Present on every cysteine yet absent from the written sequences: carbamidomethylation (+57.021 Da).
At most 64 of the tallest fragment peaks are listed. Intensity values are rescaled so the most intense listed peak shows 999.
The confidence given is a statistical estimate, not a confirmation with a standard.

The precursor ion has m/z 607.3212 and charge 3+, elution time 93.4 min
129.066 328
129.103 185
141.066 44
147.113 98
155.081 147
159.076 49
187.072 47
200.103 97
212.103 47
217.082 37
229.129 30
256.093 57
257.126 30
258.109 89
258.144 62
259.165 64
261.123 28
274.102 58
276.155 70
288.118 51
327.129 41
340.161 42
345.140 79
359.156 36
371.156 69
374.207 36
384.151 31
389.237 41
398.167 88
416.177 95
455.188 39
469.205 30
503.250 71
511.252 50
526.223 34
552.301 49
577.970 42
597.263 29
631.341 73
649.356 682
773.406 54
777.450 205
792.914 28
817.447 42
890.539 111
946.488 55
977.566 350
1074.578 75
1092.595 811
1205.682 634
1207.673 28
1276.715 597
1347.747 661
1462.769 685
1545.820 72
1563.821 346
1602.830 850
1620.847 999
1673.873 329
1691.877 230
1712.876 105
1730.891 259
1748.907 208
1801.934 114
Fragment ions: 147.113 -> y1; 276.155 -> y2; 389.237 -> y3; 552.301 -> y4; 649.356 -> y5; 777.450 -> y6; 890.539 -> y7; 977.566 -> y8; 1092.595 -> y9; 1205.682 -> y10; 1276.715 -> y11; 1347.747 -> y12; 1462.769 -> y13; 1563.821 -> y14; 1620.847 -> y15; 1691.877 -> y16; 1748.907 -> y17; 129.066 -> b2; 200.103 -> b3; 257.126 -> b4; 129.103 -> y1-H2O; 258.144 -> y2-H2O; 631.341 -> y5-H2O; 1074.578 -> y9-H2O; 1545.820 -> y14-H2O; 773.406 -> y14-H2O++; 1602.830 -> y15-H2O; 1673.873 -> y16-H2O; 1730.891 -> y17-H2O; 340.161 -> b5-H2O; 455.188 -> b6-H2O; 526.223 -> b7-H2O; 597.263 -> b8-H2O; 229.129 -> a4; 141.066 -> GT-H2O internal; 159.076 -> GT internal; 187.072 -> DA internal; 217.082 -> TD internal; 256.093 -> GTD-H2O internal; 258.109 -> DAA internal; 261.123 -> PY internal; 274.102 -> GTD internal; 288.118 -> TDA internal; 345.140 -> AGTD internal; 359.156 -> TDAA internal; 374.207 -> PYL internal; 503.250 -> PYLE internal
ID: AGAGTDAAIDSLKPYLEK 0.99
Monoisotopic mass: 1818.9363 Da
Precursor mass error: +3.0 ppm
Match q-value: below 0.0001

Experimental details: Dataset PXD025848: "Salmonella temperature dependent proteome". Organism: Salmonella enterica subsp. enterica serovar Typhimurium str. 14028S. The sample: strain: 14028s (NCTC 12023); genotype: wild type; material: whole cell lysate; treatment: growth temperature 20 °C; medium: LB medium. Digestion: trypsin. The measurements were made on Q Exactive.